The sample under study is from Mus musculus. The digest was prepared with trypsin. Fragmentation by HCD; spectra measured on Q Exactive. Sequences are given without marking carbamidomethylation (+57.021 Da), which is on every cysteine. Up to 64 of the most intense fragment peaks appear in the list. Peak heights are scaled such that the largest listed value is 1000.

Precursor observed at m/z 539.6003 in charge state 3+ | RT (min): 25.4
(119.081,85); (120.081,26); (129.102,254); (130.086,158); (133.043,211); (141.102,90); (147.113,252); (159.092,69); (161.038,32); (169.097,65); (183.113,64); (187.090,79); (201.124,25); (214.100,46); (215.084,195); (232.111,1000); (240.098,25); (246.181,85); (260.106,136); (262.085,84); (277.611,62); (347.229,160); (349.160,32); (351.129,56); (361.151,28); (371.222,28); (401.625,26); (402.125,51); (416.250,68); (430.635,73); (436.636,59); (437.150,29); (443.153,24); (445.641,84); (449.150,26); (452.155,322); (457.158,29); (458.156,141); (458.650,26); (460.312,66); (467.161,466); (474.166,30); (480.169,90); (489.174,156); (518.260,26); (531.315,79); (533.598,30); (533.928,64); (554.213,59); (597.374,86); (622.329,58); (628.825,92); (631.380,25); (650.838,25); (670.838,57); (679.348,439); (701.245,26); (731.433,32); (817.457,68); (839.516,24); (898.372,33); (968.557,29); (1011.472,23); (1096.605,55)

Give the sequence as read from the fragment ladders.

From precursor m/z 539.6003 and charge 3+, the neutral mass comes to 1615.779 Da.

y-ion series, C-terminus onward, starting at 19.018 (water plus a proton):
y1 147.113: +128.095 = K
y2 246.181: +99.068 = V
y3 347.229: +101.048 = T
y4 460.312: +113.083 = L/I
y5 597.374: +137.062 = H
y(n) 839.516: +242.142 = a gap (could be E + L/I, or K + N, in either order)
y(n) 968.557: +129.041 = E
y(n) 1096.605: +128.048 = Q
End of the y ladder to MH+: 520.18 = an unassigned stretch

b series | from N-terminus | start H+ (1.007):
b2 260.106: +259.099 = a gap (could be C(+57.02) + V, or M + Q, in either order)
b3 361.151: +101.045 = T

Across the two ladders, b 361.151 to the complement of y 1096.605: 160.04 = C(+57.02)

These singly charged ions give only part of the sequence: [259.099 Da]TCQE[242.142 Da]HLTVK. L is written for L/I.

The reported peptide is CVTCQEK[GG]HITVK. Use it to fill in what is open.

Gap 259.099 -> C[Carbamidomethyl]V (259.099)
Gap 242.142 -> K[GG] (242.138)
The whole peptide comes to 1615.781 Da, against 1615.779 measured.

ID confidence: 0.99
Labelled peaks: 147.11 is y1 | 246.18 is y2 | 347.23 is y3 | 460.31 is y4 | 597.37 is y5 | 839.52 is y6 | 968.56 is y7 | 1096.61 is y8 | 628.83 is y9++ | 679.35 is y10++ | 260.11 is b2 | 361.15 is b3 | 129.10 is y1-H2O | 130.09 is y1-NH3 | 670.84 is y10-NH3++ | 133.04 is a1 | 232.11 is a2 | 533.60 is precursor-H2O+++ | 533.93 is precursor-NH3+++ | 183.11 is int. VT-H2O | 201.12 is int. VT | 262.09 is int. TC | 622.33 is int. EK[GG]HI